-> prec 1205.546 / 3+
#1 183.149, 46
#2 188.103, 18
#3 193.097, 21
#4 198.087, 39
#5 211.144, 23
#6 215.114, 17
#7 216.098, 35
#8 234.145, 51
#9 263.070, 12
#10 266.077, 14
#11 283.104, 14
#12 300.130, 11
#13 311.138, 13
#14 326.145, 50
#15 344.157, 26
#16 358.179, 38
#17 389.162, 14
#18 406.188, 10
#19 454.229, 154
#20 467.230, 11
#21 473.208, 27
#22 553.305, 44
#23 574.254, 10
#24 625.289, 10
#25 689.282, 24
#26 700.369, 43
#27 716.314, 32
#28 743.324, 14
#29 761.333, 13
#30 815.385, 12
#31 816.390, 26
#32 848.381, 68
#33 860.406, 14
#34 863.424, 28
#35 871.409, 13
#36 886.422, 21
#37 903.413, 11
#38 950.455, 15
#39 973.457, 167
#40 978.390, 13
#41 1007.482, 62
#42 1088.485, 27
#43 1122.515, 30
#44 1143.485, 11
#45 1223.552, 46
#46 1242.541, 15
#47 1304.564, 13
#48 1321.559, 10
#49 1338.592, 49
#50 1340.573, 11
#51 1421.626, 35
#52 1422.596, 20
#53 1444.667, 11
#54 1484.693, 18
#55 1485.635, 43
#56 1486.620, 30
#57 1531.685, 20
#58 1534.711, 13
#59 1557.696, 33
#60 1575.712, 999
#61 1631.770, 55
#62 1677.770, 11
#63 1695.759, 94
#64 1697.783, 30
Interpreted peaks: {"389.162": "y3-17", "406.188": "y3", "716.314": "y5", "815.385": "y6", "886.422": "y7", "903.413": "y16^2", "973.457": "y8", "1007.482": "b10-18", "1088.485": "y9", "1122.515": "y19^2", "1304.564": "y11", "1486.620": "y26^2", "1531.685": "b29^2", "1534.711": "b15"}
Top candidate: GKATLTAEKSSSTAYM(+15.99)QLSSLTSEDSAVYFC(+57.02)AR plus a calcium ion in place of two protons (+37.947 Da), site not determined
Confidence in the match: toss-up, 40%
Neutral mass: 3613.616 Da

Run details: The digesting enzyme was trypsin. Instrument used: Q Exactive. Fragmentation used: HCD.